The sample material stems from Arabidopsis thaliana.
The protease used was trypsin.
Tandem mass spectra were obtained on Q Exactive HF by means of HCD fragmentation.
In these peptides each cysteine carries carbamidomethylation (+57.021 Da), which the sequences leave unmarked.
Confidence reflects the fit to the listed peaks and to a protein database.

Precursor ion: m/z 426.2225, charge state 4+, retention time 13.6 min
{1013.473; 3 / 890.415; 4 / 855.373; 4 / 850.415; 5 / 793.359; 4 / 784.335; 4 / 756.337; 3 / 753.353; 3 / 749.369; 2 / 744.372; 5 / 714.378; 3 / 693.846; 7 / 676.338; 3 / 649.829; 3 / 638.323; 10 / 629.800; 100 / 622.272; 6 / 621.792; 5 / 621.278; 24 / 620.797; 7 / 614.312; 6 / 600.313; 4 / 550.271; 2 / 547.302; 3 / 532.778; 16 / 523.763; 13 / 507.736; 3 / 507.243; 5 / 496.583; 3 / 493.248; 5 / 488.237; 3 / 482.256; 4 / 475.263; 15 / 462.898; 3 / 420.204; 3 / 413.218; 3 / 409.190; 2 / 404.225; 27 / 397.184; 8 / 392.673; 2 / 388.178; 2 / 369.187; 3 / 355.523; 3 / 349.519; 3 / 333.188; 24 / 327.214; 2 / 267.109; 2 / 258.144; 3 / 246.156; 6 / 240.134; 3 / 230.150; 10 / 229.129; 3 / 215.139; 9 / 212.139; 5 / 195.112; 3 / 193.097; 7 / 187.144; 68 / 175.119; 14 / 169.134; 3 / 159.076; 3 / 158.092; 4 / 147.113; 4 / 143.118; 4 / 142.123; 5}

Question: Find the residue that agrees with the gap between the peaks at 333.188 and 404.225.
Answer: With a residue mass of 71.037, alanine (A) matches the gap of 71.037.

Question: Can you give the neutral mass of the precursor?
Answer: 1700.861 Da [(m/z − 1.00728) × 4].

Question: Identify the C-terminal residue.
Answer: R, arginine.

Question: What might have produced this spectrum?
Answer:
- TITKPDRHDYAASAR (99%)

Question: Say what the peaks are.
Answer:
- 158.092: y1-NH3
- 159.076: int AS
- 175.119: y1
- 187.144: a2
- 212.139: int TK-H2O
- 215.139: b2
- 229.129: y2-NH3
- 230.150: int TK
- 246.156: y2
- 333.188: y3
- 355.523: b9 3+
- 369.187: int PDR
- 404.225: y4
- 420.204: y11 3+
- 462.898: y12 3+
- 475.263: y5
- 496.583: y13 3+
- 523.763: y9 2+
- 532.778: b9 2+
- 614.312: b10 2+
- 620.797: y11-H2O 2+
- 621.278: int PDRHD
- 629.800: y11 2+
- 638.323: y6
- 649.829: b11 2+
- 676.338: b12-H2O 2+
- 693.846: y12 2+
- 744.372: y13 2+
- 753.353: y7
- 784.335: int PDRHDY
- 890.415: y8

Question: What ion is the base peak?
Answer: m/z 629.800 is due to y11 2+, that is, the last 11 residues (PDRHDYAASAR), charge 2+.